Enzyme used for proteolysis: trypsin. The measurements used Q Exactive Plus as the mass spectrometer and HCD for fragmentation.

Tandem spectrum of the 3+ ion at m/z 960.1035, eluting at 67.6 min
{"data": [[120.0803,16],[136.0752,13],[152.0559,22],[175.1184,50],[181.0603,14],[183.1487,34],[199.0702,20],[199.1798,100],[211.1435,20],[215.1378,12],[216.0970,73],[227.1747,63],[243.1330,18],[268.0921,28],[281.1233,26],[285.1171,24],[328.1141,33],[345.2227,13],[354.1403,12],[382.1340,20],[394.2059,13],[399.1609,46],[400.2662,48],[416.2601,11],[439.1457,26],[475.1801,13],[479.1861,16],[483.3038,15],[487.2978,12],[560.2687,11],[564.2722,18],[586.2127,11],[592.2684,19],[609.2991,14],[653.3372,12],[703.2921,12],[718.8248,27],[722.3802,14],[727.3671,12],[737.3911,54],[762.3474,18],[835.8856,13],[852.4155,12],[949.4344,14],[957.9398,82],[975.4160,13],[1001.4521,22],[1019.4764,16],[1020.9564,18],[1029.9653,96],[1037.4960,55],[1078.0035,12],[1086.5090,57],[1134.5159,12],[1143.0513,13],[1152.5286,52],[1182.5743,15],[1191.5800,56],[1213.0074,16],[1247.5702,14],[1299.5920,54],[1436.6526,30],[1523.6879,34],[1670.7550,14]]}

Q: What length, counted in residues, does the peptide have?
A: Residues: 26.

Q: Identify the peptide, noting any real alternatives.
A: SQS[+79.9663]NPILGSPFFSHFDGQDSYAAAVR
Probability correct: 99%

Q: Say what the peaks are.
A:
175.1184,y1
345.2227,y3
416.2601,y4
487.2978,y5
737.3911,y7
852.4155,y8
1037.4960,y10
1152.5286,y11
1299.5920,y12
1436.6526,y13
718.8248,y13++
1523.6879,y14
762.3474,y14++
1670.7550,y15
835.8856,y15++
957.9398,y17++
1001.4521,y18++
1029.9653,y19++
1086.5090,y20++
1143.0513,y21++
1191.5800,y22++
216.0970,b2
1019.4764,y10-H2O
1134.5159,y11-H2O
949.4344,y17-NH3++
1020.9564,y19-H2O++
1078.0035,y20-NH3++
1182.5743,y22-H2O++
199.0702,b2-NH3
285.1171,b3-H3PO4
399.1609,b4-H3PO4
609.2991,b6-H3PO4
722.3802,b7-H3PO4
183.1487,int(PI-CO)
199.1798,int(IL-CO)
211.1435,int(PI)
227.1747,int(IL)
120.0803,imm. F
136.0752,imm. Y

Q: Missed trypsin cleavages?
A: None present.

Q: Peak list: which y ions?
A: y1, y3, y4, y5, y7, y8, y10, y11, y12, y13, y14, y15, y17, y18, y19, y20, y21 and y22.

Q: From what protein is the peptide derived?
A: Mitogen-activated protein kinase kinase kinase 20 (MAP3K20, Q9NYL2), residues 591 to 616.

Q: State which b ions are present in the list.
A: b2.